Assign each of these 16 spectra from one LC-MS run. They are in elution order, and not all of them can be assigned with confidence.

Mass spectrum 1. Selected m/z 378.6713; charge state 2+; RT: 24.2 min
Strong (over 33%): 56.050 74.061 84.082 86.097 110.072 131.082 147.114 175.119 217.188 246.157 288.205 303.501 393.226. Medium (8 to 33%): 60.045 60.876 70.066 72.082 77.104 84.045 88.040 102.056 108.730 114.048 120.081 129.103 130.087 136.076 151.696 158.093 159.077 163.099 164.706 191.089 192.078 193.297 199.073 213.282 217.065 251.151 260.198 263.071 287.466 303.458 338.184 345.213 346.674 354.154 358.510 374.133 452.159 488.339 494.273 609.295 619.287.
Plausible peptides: no peptide assigned
Measured neutral mass: 755.328 Da

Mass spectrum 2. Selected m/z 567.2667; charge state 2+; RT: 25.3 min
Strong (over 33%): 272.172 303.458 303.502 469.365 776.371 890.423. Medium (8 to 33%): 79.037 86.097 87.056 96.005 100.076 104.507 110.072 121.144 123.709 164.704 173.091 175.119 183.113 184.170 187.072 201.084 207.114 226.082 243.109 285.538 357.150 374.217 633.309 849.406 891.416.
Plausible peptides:
1. ATAEQVM(ox)DPR 65%
Measured neutral mass: 1132.519 Da
Annotated peaks: 173.091 is b2; 175.119 is y1; 272.172 is y2; 633.309 is y5

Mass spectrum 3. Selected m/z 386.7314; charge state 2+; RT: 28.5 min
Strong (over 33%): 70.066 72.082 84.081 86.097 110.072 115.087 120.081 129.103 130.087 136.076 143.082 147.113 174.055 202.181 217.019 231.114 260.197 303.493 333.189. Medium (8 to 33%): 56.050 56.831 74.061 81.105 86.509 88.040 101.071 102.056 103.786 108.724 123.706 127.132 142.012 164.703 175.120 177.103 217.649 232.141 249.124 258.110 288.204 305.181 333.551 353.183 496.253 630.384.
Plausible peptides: unidentified
Measured neutral mass: 771.448 Da

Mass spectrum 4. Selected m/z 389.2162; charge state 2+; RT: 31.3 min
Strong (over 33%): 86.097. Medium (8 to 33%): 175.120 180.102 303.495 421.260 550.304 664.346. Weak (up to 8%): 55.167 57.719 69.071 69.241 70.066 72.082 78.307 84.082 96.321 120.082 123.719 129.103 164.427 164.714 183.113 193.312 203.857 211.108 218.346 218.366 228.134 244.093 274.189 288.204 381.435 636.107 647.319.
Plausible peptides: no peptide assigned
Measured neutral mass: 776.418 Da

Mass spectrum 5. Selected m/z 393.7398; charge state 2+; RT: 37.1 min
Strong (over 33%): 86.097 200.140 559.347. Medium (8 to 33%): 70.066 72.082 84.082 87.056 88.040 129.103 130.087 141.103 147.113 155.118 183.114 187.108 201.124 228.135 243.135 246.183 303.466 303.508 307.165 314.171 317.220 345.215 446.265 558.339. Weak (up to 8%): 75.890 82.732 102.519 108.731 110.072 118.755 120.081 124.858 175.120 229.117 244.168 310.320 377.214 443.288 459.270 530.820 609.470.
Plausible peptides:
1. NILEAVK 85%
PTMs: none
Elemental formula: C35H63N9O11
Theoretical neutral mass: 785.4647 Da
Precursor mass error: +0.4 ppm
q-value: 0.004
Measured neutral mass: 785.465 Da
Annotated peaks: 72.082 is imm(V); 84.082 is imm(K-NH3); 86.097 is imm(L/I); 87.056 is a1; 129.103 is y1-H2O; 130.087 is y1-NH3; 147.113 is y1; 200.140 is a2; 228.135 is b2; 243.135 is int. LE; 246.183 is y2; 314.171 is int. LEA; 317.220 is y3; 446.265 is y4; 559.347 is y5

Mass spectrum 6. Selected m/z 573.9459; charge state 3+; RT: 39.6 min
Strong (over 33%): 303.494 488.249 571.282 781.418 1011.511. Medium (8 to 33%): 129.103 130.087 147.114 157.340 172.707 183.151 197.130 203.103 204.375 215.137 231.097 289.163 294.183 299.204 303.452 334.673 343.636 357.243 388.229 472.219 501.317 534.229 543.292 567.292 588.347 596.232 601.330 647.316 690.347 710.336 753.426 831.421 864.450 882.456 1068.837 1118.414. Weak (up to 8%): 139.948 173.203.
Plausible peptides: none found
Measured neutral mass: 1718.816 Da

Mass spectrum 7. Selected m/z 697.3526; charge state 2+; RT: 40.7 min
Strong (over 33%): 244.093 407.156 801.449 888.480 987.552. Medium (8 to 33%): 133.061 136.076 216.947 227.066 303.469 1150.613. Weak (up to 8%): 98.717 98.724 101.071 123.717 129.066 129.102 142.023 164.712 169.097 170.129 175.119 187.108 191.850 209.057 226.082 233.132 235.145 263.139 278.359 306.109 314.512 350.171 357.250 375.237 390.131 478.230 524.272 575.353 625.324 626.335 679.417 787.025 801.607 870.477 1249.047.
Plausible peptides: unassigned
Measured neutral mass: 1392.691 Da

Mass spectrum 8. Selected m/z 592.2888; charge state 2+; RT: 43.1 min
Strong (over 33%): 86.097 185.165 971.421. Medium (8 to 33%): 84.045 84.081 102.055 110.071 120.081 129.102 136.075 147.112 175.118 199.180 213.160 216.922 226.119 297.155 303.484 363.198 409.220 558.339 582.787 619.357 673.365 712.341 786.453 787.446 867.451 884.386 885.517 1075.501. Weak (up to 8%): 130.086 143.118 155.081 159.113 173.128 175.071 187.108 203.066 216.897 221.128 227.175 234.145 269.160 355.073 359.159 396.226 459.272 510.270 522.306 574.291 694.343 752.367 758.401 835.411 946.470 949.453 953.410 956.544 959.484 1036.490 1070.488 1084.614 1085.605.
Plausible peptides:
1. QPASDYLSFR 40%
Measured neutral mass: 1182.563 Da
Annotated peaks: 84.045 is imm(Q-NH3); 86.097 is imm(L/I); 120.081 is imm(F); 136.075 is imm(Y); 175.118 is y1; 226.119 is b2; 269.160 is a3; 297.155 is b3; 409.220 is y3; 522.306 is y4

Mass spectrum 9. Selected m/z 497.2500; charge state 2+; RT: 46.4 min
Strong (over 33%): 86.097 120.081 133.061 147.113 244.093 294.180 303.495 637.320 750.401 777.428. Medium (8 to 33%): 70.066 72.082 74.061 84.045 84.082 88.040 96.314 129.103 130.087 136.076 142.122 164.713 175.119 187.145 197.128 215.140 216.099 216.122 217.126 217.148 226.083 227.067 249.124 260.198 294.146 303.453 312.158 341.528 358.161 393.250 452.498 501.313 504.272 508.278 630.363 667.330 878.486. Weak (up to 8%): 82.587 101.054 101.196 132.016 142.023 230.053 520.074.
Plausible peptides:
1. QDLDDIFK 70%
Measured neutral mass: 992.485 Da
Annotated peaks: 84.045 is imm(Q-NH3); 84.082 is imm(K-NH3); 86.097 is imm(L/I); 88.040 is imm(D); 120.081 is imm(F); 129.103 is y1-H2O; 130.087 is y1-NH3; 147.113 is y1; 216.099 is a2; 226.083 is b2-H2O; 227.067 is b2-NH3; 244.093 is b2; 294.180 is y2; 637.320 is y5; 750.401 is y6

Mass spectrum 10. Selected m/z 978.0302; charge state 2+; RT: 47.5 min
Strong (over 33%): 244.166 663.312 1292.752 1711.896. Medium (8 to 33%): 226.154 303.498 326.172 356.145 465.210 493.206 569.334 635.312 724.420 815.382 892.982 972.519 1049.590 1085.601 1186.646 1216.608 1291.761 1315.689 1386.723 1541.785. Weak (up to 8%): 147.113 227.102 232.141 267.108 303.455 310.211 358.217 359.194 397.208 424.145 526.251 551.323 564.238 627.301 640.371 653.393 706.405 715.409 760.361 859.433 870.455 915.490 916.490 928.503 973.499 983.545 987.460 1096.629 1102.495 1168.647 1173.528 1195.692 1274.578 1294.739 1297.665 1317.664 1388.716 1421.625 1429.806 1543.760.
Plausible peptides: no confident match
Measured neutral mass: 1954.046 Da
Seems to contain ions of: EADAM(ox)FTADTAPNWADGR (2+, m/z 977.91): 232.141 is y2; 815.382 is y7; 987.460 is y9; 1102.495 is y10; 1173.528 is y11; 1274.578 is y12

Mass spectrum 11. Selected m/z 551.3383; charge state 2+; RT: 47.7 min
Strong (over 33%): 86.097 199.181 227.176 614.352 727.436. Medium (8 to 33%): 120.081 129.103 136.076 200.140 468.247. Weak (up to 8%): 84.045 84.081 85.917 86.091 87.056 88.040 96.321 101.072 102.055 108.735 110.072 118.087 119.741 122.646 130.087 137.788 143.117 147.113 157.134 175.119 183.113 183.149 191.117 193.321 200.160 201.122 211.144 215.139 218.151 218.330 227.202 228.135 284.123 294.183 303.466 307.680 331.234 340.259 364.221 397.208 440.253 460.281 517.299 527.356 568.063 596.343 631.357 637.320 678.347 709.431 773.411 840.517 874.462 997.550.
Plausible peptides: no reliable match
Measured neutral mass: 1100.662 Da

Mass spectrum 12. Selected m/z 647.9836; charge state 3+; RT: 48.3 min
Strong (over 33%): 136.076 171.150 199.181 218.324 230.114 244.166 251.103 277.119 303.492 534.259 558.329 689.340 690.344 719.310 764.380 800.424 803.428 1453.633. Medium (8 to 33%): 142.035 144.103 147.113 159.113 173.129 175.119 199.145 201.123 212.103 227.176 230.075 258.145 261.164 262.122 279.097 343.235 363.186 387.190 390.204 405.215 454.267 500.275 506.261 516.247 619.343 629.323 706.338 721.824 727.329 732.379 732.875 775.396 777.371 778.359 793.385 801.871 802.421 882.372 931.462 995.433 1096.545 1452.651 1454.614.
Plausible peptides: no reliable match
Measured neutral mass: 1940.929 Da

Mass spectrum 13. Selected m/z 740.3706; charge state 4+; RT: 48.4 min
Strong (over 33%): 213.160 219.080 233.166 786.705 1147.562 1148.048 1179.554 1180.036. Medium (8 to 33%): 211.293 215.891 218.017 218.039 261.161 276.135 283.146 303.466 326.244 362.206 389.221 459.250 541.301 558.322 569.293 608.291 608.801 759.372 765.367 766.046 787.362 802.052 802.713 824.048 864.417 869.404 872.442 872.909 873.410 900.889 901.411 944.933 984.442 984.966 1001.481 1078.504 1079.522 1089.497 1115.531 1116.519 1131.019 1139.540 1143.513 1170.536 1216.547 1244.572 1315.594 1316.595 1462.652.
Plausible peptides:
1. LVLFQPAGTLEHADSVHYQM(ox)M(ox)PVSQK 90%
PTMs: oxidation on M20 and oxidation on M21
Elemental formula: C131H204N34O40S2
Theoretical neutral mass: 2957.4416 Da
Precursor mass error: +4.0 ppm
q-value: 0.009
Source protein: Isoleucine--tRNA ligase, cytoplasmic (IleRS, Q8MSW0)
Measured neutral mass: 2957.453 Da
Annotated peaks: 213.160 is b2; 326.244 is b3; 362.206 is y3; 389.221 is int. LFQ; 541.301 is y5-NH3; 558.322 is y5; 569.293 is int. PAGTLE; 786.705 is y21^3+; 1079.522 is y9-CH4SO; 1131.019 is y20^2+; 1143.513 is y9; 1170.536 is y21-H2O^2+; 1179.554 is y21^2+

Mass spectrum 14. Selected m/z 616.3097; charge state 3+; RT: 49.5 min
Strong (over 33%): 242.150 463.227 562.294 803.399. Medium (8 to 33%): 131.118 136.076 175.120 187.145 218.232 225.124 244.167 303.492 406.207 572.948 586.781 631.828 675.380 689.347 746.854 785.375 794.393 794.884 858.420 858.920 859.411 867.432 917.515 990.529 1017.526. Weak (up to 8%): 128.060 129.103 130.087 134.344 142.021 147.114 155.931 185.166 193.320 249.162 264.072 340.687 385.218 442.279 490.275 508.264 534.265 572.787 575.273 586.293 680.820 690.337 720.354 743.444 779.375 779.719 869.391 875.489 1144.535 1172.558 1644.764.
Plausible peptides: not identified
Measured neutral mass: 1845.907 Da

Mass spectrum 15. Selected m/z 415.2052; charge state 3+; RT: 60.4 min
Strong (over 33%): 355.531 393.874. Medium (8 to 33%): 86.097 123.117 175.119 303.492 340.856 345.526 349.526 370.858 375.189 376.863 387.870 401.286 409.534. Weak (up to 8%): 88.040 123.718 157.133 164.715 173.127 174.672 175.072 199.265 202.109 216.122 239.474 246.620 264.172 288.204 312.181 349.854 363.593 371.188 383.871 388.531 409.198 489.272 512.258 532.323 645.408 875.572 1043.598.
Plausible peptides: unidentified
Measured neutral mass: 1242.594 Da

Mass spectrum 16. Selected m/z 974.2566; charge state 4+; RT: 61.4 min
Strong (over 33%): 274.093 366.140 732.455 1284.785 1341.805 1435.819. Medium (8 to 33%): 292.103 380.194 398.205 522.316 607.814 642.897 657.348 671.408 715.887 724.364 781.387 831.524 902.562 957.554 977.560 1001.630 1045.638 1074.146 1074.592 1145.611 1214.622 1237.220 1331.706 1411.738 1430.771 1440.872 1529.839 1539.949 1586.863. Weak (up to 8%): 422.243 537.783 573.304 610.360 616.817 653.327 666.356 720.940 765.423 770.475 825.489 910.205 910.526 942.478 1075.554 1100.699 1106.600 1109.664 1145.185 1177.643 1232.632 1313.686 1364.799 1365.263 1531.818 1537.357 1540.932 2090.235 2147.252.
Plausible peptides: unidentified
Measured neutral mass: 3892.997 Da

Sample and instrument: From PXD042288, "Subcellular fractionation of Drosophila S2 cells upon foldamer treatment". The sample is from Drosophila melanogaster. Sample details: material: cultured cells; medium: Schneider's Drosophila medium; time: 48 h. The digest was prepared with trypsin. MS instrument: Q Exactive HF | fragmentation: HCD.